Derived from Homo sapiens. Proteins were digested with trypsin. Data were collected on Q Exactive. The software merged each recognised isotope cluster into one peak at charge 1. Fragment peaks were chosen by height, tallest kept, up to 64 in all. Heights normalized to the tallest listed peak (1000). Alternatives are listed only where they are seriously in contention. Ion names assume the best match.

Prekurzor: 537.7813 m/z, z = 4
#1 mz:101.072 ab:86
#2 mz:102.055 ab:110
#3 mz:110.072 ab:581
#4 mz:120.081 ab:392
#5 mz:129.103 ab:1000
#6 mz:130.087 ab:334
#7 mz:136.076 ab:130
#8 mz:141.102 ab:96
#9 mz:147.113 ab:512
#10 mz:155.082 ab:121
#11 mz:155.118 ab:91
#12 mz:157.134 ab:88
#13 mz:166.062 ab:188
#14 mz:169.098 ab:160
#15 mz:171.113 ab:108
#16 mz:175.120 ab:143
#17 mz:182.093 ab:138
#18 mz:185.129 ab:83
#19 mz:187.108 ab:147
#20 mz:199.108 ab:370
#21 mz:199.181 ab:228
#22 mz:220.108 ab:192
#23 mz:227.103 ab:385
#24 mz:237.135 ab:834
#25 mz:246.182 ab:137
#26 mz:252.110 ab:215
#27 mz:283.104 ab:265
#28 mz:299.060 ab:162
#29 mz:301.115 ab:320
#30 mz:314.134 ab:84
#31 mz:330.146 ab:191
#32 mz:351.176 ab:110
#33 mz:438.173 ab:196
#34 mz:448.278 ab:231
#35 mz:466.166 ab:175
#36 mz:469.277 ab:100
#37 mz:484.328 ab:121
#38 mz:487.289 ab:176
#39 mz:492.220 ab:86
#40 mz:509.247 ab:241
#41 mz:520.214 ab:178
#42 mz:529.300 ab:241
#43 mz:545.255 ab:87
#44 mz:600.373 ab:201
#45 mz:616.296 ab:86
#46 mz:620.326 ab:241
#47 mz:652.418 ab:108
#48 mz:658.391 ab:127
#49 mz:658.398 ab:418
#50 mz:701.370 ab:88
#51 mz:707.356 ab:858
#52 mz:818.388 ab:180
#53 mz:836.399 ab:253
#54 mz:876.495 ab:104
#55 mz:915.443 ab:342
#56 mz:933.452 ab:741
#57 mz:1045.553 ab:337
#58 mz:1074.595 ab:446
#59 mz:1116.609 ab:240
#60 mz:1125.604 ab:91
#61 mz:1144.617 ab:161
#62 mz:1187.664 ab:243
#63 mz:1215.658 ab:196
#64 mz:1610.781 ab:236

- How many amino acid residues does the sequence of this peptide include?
  Length: 21 residues.

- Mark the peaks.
  y1 (147.113) | y2 (246.182) | y4 (448.278) | y6 (620.326) | y7 (707.356) | y8 (836.399) | y9 (933.452) | b5 (487.289) | b6 (600.373) | b10 (1045.553) | b11 (1144.617) | b12 (1215.658) | y1-H2O (129.103) | y1-NH3 (130.087) | y8-H2O (818.388) | y9-H2O (915.443) | b5-H2O (469.277) | a12 (1187.664) | internal PES (314.134) | E immonium (102.055)

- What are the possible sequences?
  1) KTASVLSKDDVAPESGDTTVK	99%

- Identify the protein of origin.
  Ribosomal L1 domain-containing protein 1 (RSL1D1, O76021), residues 311 to 331.

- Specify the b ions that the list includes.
  b5, b6, b10, b11 and b12.